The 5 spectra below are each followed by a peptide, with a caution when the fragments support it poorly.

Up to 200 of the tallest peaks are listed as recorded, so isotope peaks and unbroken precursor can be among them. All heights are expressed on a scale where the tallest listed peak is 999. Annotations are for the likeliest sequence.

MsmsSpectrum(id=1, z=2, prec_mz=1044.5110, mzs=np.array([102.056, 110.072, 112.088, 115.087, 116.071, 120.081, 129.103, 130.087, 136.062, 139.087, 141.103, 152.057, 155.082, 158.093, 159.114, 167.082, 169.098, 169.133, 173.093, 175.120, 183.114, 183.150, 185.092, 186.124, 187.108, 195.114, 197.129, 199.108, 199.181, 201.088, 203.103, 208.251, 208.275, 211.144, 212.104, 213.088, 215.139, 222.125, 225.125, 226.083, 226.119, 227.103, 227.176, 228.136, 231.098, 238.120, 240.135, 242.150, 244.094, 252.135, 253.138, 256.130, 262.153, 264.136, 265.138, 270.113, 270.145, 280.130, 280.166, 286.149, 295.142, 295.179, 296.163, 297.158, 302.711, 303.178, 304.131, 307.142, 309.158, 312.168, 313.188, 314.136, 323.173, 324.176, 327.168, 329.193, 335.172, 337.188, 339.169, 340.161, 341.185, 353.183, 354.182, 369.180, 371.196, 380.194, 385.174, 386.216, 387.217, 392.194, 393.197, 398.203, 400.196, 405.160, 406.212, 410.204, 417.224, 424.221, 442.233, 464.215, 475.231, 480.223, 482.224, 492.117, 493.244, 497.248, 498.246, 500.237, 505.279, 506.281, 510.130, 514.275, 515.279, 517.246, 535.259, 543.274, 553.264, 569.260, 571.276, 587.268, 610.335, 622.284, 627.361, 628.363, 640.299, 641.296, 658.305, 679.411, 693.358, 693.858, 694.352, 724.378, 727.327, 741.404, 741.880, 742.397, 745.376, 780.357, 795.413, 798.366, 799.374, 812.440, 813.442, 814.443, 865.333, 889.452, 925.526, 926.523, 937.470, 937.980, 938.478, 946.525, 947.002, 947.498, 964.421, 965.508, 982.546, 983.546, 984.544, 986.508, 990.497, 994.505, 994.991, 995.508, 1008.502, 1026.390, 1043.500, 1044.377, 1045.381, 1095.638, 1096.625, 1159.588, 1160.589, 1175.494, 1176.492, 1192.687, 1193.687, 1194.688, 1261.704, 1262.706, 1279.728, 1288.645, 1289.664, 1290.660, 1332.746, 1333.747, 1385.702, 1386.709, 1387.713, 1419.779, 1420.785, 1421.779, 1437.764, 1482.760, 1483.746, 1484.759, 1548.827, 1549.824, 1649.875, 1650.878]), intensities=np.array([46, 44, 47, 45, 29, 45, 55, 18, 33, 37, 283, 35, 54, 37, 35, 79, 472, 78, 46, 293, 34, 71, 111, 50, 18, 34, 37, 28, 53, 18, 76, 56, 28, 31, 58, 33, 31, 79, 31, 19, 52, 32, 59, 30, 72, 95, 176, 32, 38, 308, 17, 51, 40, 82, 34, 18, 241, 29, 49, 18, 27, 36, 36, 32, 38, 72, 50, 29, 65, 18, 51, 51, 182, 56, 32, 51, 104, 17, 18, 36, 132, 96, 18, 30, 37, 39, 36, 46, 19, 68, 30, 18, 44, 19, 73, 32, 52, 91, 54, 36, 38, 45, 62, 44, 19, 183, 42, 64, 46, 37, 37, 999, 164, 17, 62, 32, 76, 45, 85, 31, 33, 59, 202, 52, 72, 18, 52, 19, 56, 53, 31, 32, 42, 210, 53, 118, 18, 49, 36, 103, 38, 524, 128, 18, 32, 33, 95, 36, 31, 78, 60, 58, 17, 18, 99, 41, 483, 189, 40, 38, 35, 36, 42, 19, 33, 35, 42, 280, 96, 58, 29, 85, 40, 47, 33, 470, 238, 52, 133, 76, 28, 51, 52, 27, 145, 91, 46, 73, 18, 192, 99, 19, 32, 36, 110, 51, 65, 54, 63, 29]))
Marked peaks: 175.120 y1 | 303.178 y2 | 417.224 y3 | 514.275 y4 | 627.361 y5 | 741.404 y6 | 812.440 y7 | 925.526 y8 | 982.546 y9 | 1095.638 y10 | 1192.687 y11 | 169.098 b2 | 240.135 b3 | 341.185 b4 | 442.233 b5 | 571.276 b6 | 658.305 b7 | 158.093 y1-NH3 | 286.149 y2-NH3 | 400.196 y3-NH3 | 497.248 y4-NH3 | 610.335 y5-NH3 | 724.378 y6-NH3 | 795.413 y7-NH3 | 1261.704 y12-H3PO4 | 1332.746 y13-H3PO4 | 1419.779 y14-H3PO4 | 1548.827 y15-H3PO4 | 1649.875 y16-H3PO4 | 222.125 b3-H2O | 323.173 b4-H2O | 424.221 b5-H2O | 553.264 b6-H2O | 640.299 b7-H2O | 798.366 b9-H3PO4 | 1008.502 b11-H3PO4 | 141.103 a2 | 313.188 a4 | 155.082 internal AT-H2O | 173.093 internal AT | 183.150 internal PI-CO | 185.092 internal TT-H2O | 203.103 internal TT | 211.144 internal PI | 212.104 internal PN | 213.088 internal TE-H2O | 228.136 internal NL | 231.098 internal TE | 242.150 internal GIA | 252.135 internal PAT-H2O | 270.145 internal PAT | 340.161 internal PNQ | 371.196 internal PATT | 500.237 internal PATTE | 587.268 internal PATTES | 102.056 Imm-E | 112.088 Imm-R-NH3 | 253.138 internal PAT-H2O isotope | 324.176 b4-H2O isotope | 515.279 y4 isotope | 628.363 y5 isotope | 799.374 b9-H3PO4 isotope | 813.442 y7 isotope | 814.443 y7 2nd isotope | 926.523 y8 isotope | 983.546 y9 isotope | 984.544 y9 2nd isotope | 1193.687 y11 isotope | 1194.688 y11 2nd isotope | 1262.706 y12-H3PO4 isotope | 1333.747 y13-H3PO4 isotope | 1420.785 y14-H3PO4 isotope | 1421.779 y14-H3PO4 2nd isotope | 1549.824 y15-H3PO4 isotope | 1650.878 y16-H3PO4 isotope
Top hit: APATTESAS[+79.9663]PIGIANLPNQR
How sure: 99%
Share of listed intensity explained: 62%

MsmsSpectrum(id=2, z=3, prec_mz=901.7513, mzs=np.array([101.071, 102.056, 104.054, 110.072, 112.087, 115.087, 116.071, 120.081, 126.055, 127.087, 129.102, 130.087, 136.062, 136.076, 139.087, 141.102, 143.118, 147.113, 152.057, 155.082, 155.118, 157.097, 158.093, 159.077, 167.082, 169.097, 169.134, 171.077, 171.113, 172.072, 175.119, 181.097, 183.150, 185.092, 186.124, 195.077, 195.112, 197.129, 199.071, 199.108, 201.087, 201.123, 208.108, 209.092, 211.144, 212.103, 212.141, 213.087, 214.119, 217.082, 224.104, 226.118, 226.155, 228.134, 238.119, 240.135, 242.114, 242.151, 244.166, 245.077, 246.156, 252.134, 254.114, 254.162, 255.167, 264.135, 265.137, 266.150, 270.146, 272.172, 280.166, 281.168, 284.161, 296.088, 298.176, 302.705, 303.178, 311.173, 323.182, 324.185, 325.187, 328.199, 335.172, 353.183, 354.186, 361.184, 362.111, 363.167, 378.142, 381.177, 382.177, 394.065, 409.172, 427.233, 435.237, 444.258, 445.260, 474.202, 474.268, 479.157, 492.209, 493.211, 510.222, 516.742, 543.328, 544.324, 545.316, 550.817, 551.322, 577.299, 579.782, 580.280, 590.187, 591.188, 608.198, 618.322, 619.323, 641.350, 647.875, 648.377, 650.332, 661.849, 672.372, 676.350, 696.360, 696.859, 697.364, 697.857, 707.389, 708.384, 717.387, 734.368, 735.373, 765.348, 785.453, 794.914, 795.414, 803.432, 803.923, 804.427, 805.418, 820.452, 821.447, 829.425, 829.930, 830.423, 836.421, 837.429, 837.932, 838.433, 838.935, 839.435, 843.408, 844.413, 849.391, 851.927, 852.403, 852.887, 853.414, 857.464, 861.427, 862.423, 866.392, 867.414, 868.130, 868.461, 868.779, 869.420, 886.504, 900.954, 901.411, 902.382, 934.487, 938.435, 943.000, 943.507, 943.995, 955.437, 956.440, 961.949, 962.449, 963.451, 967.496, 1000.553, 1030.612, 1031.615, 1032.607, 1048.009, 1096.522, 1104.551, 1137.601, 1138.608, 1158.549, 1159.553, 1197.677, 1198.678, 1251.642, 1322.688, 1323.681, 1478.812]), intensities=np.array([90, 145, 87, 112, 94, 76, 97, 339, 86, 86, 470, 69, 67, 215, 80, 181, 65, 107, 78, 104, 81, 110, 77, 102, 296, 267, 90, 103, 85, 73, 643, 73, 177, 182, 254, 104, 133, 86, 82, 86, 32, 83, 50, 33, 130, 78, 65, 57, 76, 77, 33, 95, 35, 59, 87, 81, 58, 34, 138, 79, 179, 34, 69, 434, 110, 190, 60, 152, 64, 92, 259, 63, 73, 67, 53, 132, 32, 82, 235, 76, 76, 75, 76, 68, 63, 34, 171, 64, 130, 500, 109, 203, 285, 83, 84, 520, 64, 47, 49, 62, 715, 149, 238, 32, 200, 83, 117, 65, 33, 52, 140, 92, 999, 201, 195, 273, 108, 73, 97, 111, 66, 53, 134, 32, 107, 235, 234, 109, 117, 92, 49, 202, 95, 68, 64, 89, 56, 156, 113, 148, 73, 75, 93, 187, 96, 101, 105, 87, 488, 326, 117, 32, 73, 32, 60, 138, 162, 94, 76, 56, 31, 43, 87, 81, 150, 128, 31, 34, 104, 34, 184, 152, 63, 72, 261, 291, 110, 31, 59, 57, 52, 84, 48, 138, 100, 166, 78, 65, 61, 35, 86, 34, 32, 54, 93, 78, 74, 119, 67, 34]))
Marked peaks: 175.119 y1 | 444.258 y4 | 543.328 y5 | 272.172 y5++ | 672.372 y6 | 785.453 y7 | 886.504 y8 | 1000.553 y9 | 1137.601 y10 | 1251.642 y11 | 1322.688 y12 | 661.849 y12++ | 803.432 y15++ | 394.065 b3 | 608.198 b5 | 158.093 y1-NH3 | 427.233 y4-NH3 | 214.119 y4-NH3++ | 435.237 y8-NH3++ | 794.914 y15-NH3++ | 837.932 y16-H3PO4++ | 943.000 y18-H3PO4++ | 296.088 b3-H3PO4 | 409.172 b4-H3PO4 | 510.222 b5-H3PO4 | 590.187 b5-H2O | 199.071 a2 | 252.134 internal PAT-H2O | 266.150 internal PSV-H2O | 270.146 internal PAT | 284.161 internal PSV | 378.142 internal PLS[+79.9663] | 101.071 Imm-Q | 102.056 Imm-E | 110.072 Imm-H | 112.087 Imm-R-NH3 | 445.260 y4 isotope | 591.188 b5-H2O isotope | 795.414 y15-NH3++ isotope | 838.433 y16-H3PO4++ isotope | 838.935 y16-H3PO4++ 2nd isotope | 839.435 y16-H3PO4++ 3rd isotope | 943.507 y18-H3PO4++ isotope | 1138.608 y10 isotope | 1323.681 y12 isotope
Top hit: [-17.0265]-QDS[+79.9663]LTIPLS[+79.9663]PSVANHNTIEVPATR
How sure: 95%
Share of listed intensity explained: 31%

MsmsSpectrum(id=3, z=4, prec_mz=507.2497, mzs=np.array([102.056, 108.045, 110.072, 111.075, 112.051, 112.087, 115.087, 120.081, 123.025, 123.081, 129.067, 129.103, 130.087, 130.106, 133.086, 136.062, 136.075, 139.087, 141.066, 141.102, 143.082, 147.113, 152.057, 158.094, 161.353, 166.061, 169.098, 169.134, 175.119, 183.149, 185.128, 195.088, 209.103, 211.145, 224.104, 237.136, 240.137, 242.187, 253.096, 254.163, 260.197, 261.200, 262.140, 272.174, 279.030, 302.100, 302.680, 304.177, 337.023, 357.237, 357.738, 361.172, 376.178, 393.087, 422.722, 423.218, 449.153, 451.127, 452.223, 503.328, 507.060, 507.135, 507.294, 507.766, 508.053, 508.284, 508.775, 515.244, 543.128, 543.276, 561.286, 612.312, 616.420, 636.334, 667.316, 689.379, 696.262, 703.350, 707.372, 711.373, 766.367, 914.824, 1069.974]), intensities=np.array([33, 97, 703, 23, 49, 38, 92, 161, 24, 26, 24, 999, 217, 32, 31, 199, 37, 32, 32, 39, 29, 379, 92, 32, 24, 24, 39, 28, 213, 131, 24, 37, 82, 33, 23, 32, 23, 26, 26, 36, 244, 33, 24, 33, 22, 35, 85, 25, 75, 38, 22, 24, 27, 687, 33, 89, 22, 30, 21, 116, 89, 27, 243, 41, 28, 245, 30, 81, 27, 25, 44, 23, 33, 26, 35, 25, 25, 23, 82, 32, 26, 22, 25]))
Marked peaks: 147.113 y1 | 260.197 y2 | 561.286 y5 | 689.379 y6 | 667.316 b6 | 452.223 b8++ | 129.103 y1-H2O | 130.087 y1-NH3 | 242.187 y2-H2O | 543.276 y5-H2O | 240.137 b2-NH3 | 120.081 b2-H2O++ | 515.244 b10-H3PO4++ | 302.100 internal ADD | 110.072 Imm-H | 111.075 Imm-H isotope | 130.106 y1-H2O isotope | 261.200 y2 isotope
Top hit: KQGTHDVHGS[+79.9663]PLKADDIK
How sure: 90%
Share of listed intensity explained: 43%

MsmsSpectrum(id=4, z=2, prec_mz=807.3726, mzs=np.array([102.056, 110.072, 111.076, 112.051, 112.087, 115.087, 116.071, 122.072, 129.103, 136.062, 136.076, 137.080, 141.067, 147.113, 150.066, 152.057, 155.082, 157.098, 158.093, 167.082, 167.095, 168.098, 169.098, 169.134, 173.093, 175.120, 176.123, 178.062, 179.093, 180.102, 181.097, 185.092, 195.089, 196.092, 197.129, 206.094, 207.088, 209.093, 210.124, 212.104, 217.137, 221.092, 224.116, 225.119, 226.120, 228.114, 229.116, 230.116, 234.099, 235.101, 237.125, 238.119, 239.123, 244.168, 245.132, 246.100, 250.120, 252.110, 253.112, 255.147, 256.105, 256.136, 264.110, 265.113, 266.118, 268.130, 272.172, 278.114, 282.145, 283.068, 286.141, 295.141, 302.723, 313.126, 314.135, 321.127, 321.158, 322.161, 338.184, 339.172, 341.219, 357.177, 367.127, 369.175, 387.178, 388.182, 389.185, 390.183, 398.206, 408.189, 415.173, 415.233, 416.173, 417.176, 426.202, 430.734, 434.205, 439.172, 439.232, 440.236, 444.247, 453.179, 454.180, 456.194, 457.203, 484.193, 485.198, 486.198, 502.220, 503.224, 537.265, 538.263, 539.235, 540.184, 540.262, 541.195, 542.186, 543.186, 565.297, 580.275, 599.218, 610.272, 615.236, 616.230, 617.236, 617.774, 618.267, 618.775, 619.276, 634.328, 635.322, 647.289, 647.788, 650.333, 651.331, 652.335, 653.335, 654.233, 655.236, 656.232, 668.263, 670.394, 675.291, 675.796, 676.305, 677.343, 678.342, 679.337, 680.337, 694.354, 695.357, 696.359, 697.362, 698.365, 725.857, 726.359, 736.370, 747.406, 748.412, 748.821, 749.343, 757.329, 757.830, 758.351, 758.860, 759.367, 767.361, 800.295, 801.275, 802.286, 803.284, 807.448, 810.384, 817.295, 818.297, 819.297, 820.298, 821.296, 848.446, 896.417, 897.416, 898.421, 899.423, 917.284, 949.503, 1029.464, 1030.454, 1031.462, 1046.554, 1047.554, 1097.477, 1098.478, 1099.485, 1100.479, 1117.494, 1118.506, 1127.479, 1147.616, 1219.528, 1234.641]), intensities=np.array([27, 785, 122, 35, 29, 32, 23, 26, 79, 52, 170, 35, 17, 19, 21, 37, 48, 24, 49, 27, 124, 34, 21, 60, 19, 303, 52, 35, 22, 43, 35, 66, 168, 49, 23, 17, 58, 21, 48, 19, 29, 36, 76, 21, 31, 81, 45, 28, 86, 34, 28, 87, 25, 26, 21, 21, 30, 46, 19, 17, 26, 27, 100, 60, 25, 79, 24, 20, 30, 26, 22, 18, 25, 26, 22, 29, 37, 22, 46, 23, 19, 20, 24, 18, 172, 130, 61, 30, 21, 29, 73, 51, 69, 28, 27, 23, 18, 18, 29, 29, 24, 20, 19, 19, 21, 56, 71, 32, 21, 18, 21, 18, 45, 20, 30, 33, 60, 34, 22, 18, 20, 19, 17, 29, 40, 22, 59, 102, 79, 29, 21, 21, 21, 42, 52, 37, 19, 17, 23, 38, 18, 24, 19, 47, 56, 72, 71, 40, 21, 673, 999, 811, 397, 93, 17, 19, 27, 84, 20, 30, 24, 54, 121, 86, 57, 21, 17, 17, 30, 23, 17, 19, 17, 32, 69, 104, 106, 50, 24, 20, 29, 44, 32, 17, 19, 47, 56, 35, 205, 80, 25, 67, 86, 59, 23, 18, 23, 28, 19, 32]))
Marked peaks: 175.120 y1 | 537.265 y5 | 747.406 y7 | 848.446 y8 | 949.503 y9 | 1046.554 y10 | 1147.616 y11 | 1234.641 y12 | 283.068 b2 | 158.093 y1-NH3 | 565.297 y11-H2O++ | 185.092 b2-H3PO4 | 282.145 b3-H3PO4 | 369.175 b4-H3PO4 | 112.087 Imm-R-NH3 | 176.123 y1 isotope | 748.412 y7 isotope | 1047.554 y10 isotope
Top hit: TT[+79.9663]PSTPTTPLSSTSR
How sure: 75%
Other candidates: T[+79.9663]TPSTPTTPLSSTSR (prob. 15%)
The peaks do not settle the modification site.

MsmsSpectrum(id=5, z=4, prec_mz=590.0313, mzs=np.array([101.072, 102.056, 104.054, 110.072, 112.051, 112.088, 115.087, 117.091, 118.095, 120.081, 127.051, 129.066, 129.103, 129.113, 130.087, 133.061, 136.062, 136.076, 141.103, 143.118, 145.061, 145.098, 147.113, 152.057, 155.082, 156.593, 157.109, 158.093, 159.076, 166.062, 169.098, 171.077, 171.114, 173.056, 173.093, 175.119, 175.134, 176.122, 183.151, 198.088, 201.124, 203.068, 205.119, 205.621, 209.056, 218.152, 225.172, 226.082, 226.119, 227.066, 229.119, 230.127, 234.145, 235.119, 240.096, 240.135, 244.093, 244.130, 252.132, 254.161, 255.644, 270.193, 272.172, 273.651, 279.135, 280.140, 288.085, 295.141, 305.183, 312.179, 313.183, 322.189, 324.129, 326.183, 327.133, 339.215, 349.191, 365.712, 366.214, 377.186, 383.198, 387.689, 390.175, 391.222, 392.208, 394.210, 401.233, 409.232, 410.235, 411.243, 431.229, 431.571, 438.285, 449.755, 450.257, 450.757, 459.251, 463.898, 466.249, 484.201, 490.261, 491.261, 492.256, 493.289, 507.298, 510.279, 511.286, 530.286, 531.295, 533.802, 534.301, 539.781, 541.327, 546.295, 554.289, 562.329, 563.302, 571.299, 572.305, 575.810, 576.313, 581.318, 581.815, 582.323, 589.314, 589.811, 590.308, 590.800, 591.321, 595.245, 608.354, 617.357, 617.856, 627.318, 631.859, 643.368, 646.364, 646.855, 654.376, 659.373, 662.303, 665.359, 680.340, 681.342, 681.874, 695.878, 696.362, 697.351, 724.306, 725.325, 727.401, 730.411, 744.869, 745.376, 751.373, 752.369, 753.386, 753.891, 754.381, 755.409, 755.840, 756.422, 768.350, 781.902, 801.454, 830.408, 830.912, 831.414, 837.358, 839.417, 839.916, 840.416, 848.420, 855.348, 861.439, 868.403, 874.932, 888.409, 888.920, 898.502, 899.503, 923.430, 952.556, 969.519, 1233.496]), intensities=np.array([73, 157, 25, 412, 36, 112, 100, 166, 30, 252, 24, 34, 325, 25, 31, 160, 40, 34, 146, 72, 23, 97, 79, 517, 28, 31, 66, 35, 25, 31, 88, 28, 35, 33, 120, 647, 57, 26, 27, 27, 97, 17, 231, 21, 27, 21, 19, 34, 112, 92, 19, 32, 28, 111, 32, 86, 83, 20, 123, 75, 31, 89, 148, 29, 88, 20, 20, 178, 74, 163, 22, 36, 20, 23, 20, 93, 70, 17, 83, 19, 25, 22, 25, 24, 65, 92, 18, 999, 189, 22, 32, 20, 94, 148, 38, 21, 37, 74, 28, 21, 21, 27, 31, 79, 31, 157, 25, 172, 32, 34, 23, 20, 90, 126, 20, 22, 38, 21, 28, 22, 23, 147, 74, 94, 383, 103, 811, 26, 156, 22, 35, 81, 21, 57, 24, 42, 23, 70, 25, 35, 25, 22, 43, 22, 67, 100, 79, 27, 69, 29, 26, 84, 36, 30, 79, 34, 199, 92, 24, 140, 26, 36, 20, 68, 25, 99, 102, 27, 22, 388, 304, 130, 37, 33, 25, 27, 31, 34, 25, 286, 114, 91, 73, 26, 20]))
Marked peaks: 175.119 y1 | 272.172 y2 | 409.232 y3 | 205.119 y3++ | 546.295 y4 | 273.651 y4++ | 659.373 y5 | 730.411 y6 | 365.712 y6++ | 801.454 y7 | 898.502 y8 | 449.755 y8++ | 463.898 y12+++ | 244.093 b2 | 724.306 b6 | 855.348 b7 | 157.109 y1-H2O | 158.093 y1-NH3 | 254.161 y2-H2O | 391.222 y3-H2O | 392.208 y3-NH3 | 533.802 y10-H3PO4++ | 226.082 b2-H2O | 227.066 b2-NH3 | 240.135 internal PAA | 322.189 internal ALH | 484.201 internal SQHM | 101.072 Imm-Q | 104.054 Imm-M | 110.072 Imm-H | 112.088 Imm-R-NH3 | 129.113 Imm-R | 176.122 y1 isotope | 205.621 y3++ isotope | 410.235 y3 isotope | 450.257 y8++ isotope | 450.757 y8++ 2nd isotope | 534.301 y10-H3PO4++ isotope | 899.503 y8 isotope
Top hit: DQQSQHMIPQS[+79.9663]VPAALHHPR
How sure: 98%
Share of listed intensity explained: 30%

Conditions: Species of origin: Neurospora crassa. Protease used: trypsin. Tandem mass spectra were obtained on Q Exactive.